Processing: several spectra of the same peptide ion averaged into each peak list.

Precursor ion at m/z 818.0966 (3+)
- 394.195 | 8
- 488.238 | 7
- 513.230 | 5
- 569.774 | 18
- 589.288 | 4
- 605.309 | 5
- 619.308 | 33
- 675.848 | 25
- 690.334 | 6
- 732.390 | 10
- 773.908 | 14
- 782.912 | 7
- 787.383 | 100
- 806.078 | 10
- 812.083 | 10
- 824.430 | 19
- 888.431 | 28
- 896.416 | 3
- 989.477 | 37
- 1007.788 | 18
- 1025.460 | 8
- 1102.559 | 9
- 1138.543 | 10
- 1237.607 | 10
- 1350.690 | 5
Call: SEAIMHNIELVLLTTPTTPTDR (prob. 99%)
Modifications: none | Calculated mass: 2451.2679 Da | Explained intensity: 92% | Bonds covered: 11 of 21 | Residues the ladder does not order: S1-I8, P19-R22
Peak assignments: 394.20 (y7^2+), 488.24 (y4), 513.23 (b9^2+), 569.77 (b10^2+), 589.29 (y5), 619.31 (b11^2+), 675.85 (b12^2+), 690.33 (y6), 732.39 (b13^2+), 773.91 (b14-H2O^2+), 782.91 (b14^2+), 787.38 (y7), 812.08 (prec-H2O^3+), 824.43 (b15-H2O^2+), 888.43 (y8), 896.42 (b8), 989.48 (y9), 1025.46 (b9), 1102.56 (y10), 1138.54 (b10), 1237.61 (b11), 1350.69 (b12)

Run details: Material from Zea mays was analysed. The experiment used CID for fragmentation.